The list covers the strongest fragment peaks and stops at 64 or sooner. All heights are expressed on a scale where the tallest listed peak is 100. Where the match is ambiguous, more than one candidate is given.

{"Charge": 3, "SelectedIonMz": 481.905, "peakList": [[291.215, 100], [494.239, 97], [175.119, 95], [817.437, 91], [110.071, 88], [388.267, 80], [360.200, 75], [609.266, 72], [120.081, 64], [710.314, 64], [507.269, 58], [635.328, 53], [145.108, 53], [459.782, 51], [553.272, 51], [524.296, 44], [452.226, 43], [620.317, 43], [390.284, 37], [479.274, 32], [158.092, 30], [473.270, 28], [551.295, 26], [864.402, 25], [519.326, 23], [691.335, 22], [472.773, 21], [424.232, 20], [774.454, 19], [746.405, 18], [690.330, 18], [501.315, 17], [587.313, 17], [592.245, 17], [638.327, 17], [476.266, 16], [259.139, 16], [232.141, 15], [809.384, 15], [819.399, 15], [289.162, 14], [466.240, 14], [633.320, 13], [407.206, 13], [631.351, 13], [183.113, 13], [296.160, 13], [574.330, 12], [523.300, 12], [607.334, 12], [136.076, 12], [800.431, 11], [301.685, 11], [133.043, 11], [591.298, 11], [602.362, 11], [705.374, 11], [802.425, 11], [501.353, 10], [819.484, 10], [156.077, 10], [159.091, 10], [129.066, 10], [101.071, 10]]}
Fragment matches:
- 175.119: y1+
- 407.206: y3+
- 494.239: y4+
- 609.266: y5+
- 710.314: y6+
- 809.384: y7+
- 232.141: b1+
- 360.200: b2+
- 507.269: b3+
- 635.328: b4+
- 158.092: y1-NH3+
- 259.139: y2-NH3+
- 592.245: y5-NH3+
- 817.437: b6-H2O+
- 479.274: a3+
- 607.334: a4+
- 101.071: Q immonium
- 120.081: F immonium
- 145.108: whole tag
Candidates:
1. [+144.1021]-SQFQVTN[+0.9840]SMTR	0.99
Modifications: an iTRAQ 4-plex tag on the N-terminus and deamidation on N7 | Monoisotopic mass: 1442.6946 Da | Explained intensity: 45% | Bonds covered: 9 of 10 | Species: Mus musculus

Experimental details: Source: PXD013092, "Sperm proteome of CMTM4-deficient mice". Derived from Mus musculus. Experimental condition: material: sperm; itraq mix: Cmtm4 knockout and wild type. The digest was prepared with trypsin. For these measurements the instrument was Q Exactive.